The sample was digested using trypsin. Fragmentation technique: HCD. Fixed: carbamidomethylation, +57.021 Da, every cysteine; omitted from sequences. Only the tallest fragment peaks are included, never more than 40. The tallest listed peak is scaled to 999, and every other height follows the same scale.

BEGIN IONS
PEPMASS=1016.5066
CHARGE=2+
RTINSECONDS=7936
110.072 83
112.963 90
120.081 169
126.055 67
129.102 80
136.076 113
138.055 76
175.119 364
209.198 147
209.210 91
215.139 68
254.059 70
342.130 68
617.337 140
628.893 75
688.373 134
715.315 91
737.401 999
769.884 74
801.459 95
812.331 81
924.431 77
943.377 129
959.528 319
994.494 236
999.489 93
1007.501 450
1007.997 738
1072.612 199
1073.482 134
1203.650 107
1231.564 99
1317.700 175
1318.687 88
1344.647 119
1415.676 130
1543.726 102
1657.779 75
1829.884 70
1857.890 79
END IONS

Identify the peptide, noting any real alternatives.
#1 (-17.03)-QQGFDRNMLGTLAGANSLR (confident, 99%)

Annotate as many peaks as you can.
y1+ 175.12 | y6+ 617.34 | y7+ 688.37 | y8+ 801.46 | y10+ 959.53 | y11+ 1072.61 | y12+ 1203.65 | y13+ 1317.70 | y14++ 737.40 | b6+ 715.32 | b9+ 1073.48 | b11+ 1231.56 | b12+ 1344.65 | b13+ 1415.68 | b15+ 1543.73 | b16+ 1657.78 | b18+ 1857.89 | b7-NH3+ 812.33 | b8-NH3+ 943.38 | p-H2O++ 1007.50 | p-NH3++ 1008.00 | internal TL 215.14 | imm. F 120.08

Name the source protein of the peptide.
Plakophilin-1 (PKP1, Q13835), residues 723 to 741.

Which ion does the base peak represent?
m/z 737.401 represents y14++, namely the last 14 residues (RNMLGTLAGANSLR), charge 2+.

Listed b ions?
b6, b9, b11, b12, b13, b15, b16 and b18.